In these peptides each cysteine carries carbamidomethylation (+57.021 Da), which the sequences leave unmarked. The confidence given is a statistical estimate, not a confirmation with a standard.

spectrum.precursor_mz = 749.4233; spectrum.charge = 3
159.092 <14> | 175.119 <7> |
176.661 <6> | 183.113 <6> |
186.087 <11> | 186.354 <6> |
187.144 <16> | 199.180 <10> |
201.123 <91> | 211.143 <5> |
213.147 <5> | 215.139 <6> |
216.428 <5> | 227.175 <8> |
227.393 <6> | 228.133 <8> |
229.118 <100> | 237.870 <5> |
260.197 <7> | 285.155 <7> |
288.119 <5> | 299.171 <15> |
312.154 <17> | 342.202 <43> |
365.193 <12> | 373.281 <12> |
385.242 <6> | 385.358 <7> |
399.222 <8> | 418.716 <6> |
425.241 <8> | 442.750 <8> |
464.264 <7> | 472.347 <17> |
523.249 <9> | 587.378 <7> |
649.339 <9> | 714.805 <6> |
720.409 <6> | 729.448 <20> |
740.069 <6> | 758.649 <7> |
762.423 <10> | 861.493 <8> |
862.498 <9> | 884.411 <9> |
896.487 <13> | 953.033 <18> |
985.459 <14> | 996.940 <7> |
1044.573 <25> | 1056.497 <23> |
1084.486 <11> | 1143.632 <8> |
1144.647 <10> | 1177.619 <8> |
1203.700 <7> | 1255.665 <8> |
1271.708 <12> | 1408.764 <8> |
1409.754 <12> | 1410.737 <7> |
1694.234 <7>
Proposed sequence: DLILGQVVHQVWEAADVLIK
Estimated confidence: 99%
Backbone bonds with an ion: 12 of 19
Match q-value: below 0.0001
Explained peaks:
260.20 → y2
373.28 → y3
187.14 → y3^2+
472.35 → y4
587.38 → y5
729.45 → y7
1044.57 → y9
1143.63 → y10
1271.71 → y11
1408.76 → y12
896.49 → y16^2+
953.03 → y17^2+
229.12 → b2
342.20 → b3
201.12 → a2
186.09 → int. GQ
199.18 → int. LI-CO
227.18 → int. LI
228.13 → int. QV
285.16 → int. GQV
299.17 → int. LGQ
365.19 → int. VHQ
399.22 → int. ADVL
464.26 → int. QVVH
159.09 → imm. W

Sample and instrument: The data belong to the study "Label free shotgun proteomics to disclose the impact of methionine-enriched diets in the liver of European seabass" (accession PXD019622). Sample species: Dicentrarchus labrax. Conditions of this sample: material: liver; time: 85 days of feeding. enzyme=trypsin. Mass spectrometer: Q Exactive.